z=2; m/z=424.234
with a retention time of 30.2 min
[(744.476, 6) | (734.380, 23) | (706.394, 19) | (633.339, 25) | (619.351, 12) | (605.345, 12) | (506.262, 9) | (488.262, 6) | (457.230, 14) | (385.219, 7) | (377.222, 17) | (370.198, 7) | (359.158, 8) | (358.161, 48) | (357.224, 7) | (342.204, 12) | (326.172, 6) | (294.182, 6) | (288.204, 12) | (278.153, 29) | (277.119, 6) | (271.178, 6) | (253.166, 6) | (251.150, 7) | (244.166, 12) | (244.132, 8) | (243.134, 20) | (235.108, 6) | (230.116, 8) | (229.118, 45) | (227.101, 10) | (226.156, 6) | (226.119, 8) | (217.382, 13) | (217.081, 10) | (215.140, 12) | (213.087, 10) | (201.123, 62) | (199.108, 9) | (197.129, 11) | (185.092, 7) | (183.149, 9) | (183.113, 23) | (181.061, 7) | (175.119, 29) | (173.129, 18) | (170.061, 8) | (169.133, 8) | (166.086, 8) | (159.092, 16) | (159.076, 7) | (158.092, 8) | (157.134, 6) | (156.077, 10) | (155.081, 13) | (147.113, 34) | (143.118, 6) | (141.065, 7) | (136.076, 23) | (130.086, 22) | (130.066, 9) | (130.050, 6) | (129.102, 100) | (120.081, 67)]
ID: IDIEVMK, moderate; else LDIEVMK, very low
Assignments (best match): {"y1-H2O": 129.102, "y1-NH3": 130.086, "y1": 147.113, "a2": 201.123, "b2": 229.118, "y2": 278.153, "b3": 342.204, "int. DIE": 358.161, "y3": 377.222, "int. DIEV": 457.230, "y4-H2O": 488.262, "y4": 506.262, "y5": 619.351, "y6": 734.380}

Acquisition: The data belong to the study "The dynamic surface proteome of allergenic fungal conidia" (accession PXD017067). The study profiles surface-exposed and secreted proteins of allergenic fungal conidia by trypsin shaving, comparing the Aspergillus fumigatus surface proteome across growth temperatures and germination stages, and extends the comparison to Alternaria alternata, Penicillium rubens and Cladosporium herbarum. Conditions of this sample: organism: Alternaria alternata; material: resting conidia. Digested with trypsin. Note that the instrument was Q Exactive.